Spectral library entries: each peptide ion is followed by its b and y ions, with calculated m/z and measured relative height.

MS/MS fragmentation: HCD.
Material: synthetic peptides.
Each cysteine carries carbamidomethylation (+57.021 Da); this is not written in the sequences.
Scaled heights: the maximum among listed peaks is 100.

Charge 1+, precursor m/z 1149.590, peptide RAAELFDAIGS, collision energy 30
1044.547 (6%) b(10)
987.526 (3%) b(9)
874.442 (4%) b(8)
803.405 (100%) b(7)
688.378 (6%) b(6)
541.309 (2%) b(5)
428.225 (11%) b(4)
299.183 (1%) b(3)
228.146 (2%) b(2)

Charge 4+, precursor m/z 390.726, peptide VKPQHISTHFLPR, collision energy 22
857.463 (2%) y(7)
666.862 (2%) y(11)++
618.336 (2%) y(10)++
554.307 (16%) y(9)++
532.324 (11%) y(4)
514.785 (2%) b(9)++
487.609 (16%) y(12)+++
485.777 (7%) y(8)++
444.911 (100%) y(11)+++
430.244 (2%) b(11)+++
429.235 (8%) y(7)++
385.719 (1%) y(6)++
385.256 (5%) y(3)
369.873 (4%) y(9)+++
343.526 (1%) b(9)+++
335.195 (4%) y(5)++
295.674 (1%) b(5)++
272.172 (7%) y(2)
228.171 (4%) b(2)

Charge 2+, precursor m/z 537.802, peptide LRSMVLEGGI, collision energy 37
943.503 (47%) b(9)
886.482 (32%) b(8)
829.460 (63%) b(7)
700.417 (58%) b(6)
587.333 (81%) b(5)
488.265 (25%) b(4)
375.187 (3%) y(4)
357.224 (7%) b(3)
270.192 (9%) b(2)
246.145 (18%) y(3)
189.123 (54%) y(2)
132.102 (100%) y(1)

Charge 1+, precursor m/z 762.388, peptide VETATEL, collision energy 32
631.293 (7%) b(6)
534.277 (8%) y(5)
502.251 (15%) b(5)
433.229 (6%) y(4)
401.203 (25%) b(4)
362.192 (29%) y(3)
330.166 (70%) b(3)
261.145 (20%) y(2)
229.118 (100%) b(2)
132.102 (3%) y(1)

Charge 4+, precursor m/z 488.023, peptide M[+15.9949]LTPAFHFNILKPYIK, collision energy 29
1188.587 (2%) b(10)
1135.687 (2%) y(9)
1075.503 (1%) b(9)
988.619 (3%) y(8)
794.456 (22%) y(13)++
761.492 (9%) y(6)
745.930 (20%) y(12)++
715.387 (14%) b(12)++
710.411 (14%) y(11)++
677.333 (2%) b(6)
648.408 (18%) y(5)
636.877 (22%) y(10)++
594.797 (2%) b(10)++
568.347 (19%) y(9)++
563.656 (35%) y(14)+++
538.255 (6%) b(9)++
529.973 (100%) y(13)+++
520.313 (66%) y(4)
497.622 (11%) y(12)+++
494.813 (3%) y(8)++
473.943 (11%) y(11)+++
437.792 (1%) y(7)++
424.920 (10%) y(10)+++
423.260 (7%) y(3)
381.250 (2%) y(6)++
362.174 (9%) b(3)
324.708 (2%) y(5)++
261.127 (41%) b(2)
260.660 (27%) y(4)++
260.197 (10%) y(2)
147.113 (18%) y(1)

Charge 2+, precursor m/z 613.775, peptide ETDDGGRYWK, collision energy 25
1097.501 (10%) y(9)
1080.438 (62%) b(9)
996.453 (94%) y(8)
894.359 (25%) b(8)
881.426 (52%) y(7)
766.399 (93%) y(6)
731.295 (11%) b(7)
709.378 (14%) y(5)
549.254 (100%) y(9)++
498.730 (56%) y(8)++
496.255 (11%) y(3)
461.151 (21%) b(4)
441.217 (70%) y(7)++
383.703 (64%) y(6)++
346.124 (8%) b(3)
333.192 (25%) y(2)
231.098 (36%) b(2)
147.113 (64%) y(1)

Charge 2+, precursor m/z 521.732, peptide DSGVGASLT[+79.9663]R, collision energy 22
840.398 (11%) y(8)
783.376 (7%) y(7)
684.308 (100%) y(6)
627.286 (13%) y(5)
574.247 (2%) b(7)
556.249 (17%) y(4)
487.215 (6%) b(6)
469.217 (4%) y(3)
464.218 (4%) y(9)++
420.702 (11%) y(8)++
416.178 (5%) b(5)
392.192 (4%) y(7)++
359.156 (32%) b(4)
260.088 (15%) b(3)
203.066 (6%) b(2)
175.119 (3%) y(1)

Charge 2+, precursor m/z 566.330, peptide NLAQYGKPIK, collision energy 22
985.547 (18%) b(9)
904.525 (100%) y(8)
833.488 (48%) y(7)
775.410 (10%) b(7)
705.429 (34%) y(6)
647.315 (3%) b(6)
590.293 (15%) b(5)
542.366 (28%) y(5)
509.308 (22%) y(9)++
485.345 (4%) y(4)
452.766 (52%) y(8)++
427.230 (13%) b(4)
357.250 (32%) y(3)
299.171 (31%) b(3)
260.197 (2%) y(2)
228.134 (74%) b(2)
147.113 (19%) y(1)

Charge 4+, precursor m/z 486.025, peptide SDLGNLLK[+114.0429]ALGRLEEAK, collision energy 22
813.470 (10%) y(14)++
784.960 (3%) y(13)++
727.938 (4%) y(12)++
713.383 (4%) b(7)
671.396 (12%) y(11)++
618.686 (14%) y(16)+++
614.854 (31%) y(10)++
600.299 (6%) b(6)
580.344 (100%) y(15)+++
542.649 (37%) y(14)+++
523.642 (3%) y(13)+++
493.785 (25%) y(9)++
487.215 (2%) b(5)
485.628 (9%) y(12)+++
478.264 (1%) b(8)++
458.267 (7%) y(8)++
447.933 (8%) y(11)+++
410.238 (12%) y(10)+++
401.725 (8%) y(7)++
316.150 (4%) b(3)
218.150 (6%) y(2)
203.066 (28%) b(2)

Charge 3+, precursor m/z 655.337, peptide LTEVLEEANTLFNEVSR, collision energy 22
1213.631 (3%) b(11)
1100.547 (20%) b(10)
1079.548 (4%) y(9)
999.499 (6%) b(9)
965.505 (6%) y(8)
885.456 (6%) b(8)
875.436 (3%) y(15)++
864.457 (20%) y(7)
814.419 (8%) b(7)
761.381 (7%) y(13)++
751.373 (100%) y(6)
704.839 (3%) y(12)++
685.377 (6%) b(6)
640.318 (4%) y(11)++
604.305 (34%) y(5)
575.796 (2%) y(10)++
556.334 (9%) b(5)
540.278 (5%) y(9)++
490.262 (10%) y(4)
443.250 (18%) b(4)
432.732 (3%) y(7)++
376.190 (13%) y(6)++
361.219 (8%) y(3)
344.182 (6%) b(3)
262.151 (9%) y(2)
215.139 (20%) b(2)
175.119 (3%) y(1)

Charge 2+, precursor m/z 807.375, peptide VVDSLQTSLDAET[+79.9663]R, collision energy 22
1415.605 (31%) y(12)
1300.578 (17%) y(11)
1213.546 (19%) y(10)
1129.573 (4%) b(11)
1100.462 (52%) y(9)
1058.536 (11%) b(10)
972.403 (100%) y(8)
943.509 (8%) b(9)
871.356 (71%) y(7)
830.425 (10%) b(8)
784.324 (30%) y(6)
743.393 (23%) b(7)
708.306 (20%) y(12)++
671.240 (44%) y(5)
650.793 (6%) y(11)++
642.346 (35%) b(6)
556.213 (18%) y(4)
514.287 (35%) b(5)
485.176 (8%) y(3)
401.203 (23%) b(4)
356.133 (5%) y(2)
314.171 (18%) b(3)
199.144 (23%) b(2)
175.119 (4%) y(1)

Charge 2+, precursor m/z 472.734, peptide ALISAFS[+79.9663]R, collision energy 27
873.423 (2%) y(7)
760.339 (62%) y(6)
647.255 (100%) y(5)
560.223 (20%) y(4)
489.186 (3%) y(3)
385.245 (4%) b(4)
380.673 (14%) y(6)++
342.117 (1%) y(2)
298.213 (13%) b(3)
185.128 (81%) b(2)
175.119 (8%) y(1)

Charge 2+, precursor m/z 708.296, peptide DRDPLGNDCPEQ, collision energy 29
1269.516 (13%) b(11)
1043.421 (56%) b(9)
1029.431 (2%) y(9)
883.390 (34%) b(8)
819.294 (4%) y(7)
768.363 (11%) b(7)
654.321 (9%) b(6)
635.262 (2%) b(11)++
597.299 (29%) b(5)
570.741 (2%) b(10)++
533.202 (10%) y(4)
522.214 (3%) b(9)++
484.215 (2%) b(4)
442.199 (6%) b(8)++
387.162 (17%) b(3)
373.172 (100%) y(3)
276.119 (5%) y(2)
272.135 (6%) b(2)
147.076 (46%) y(1)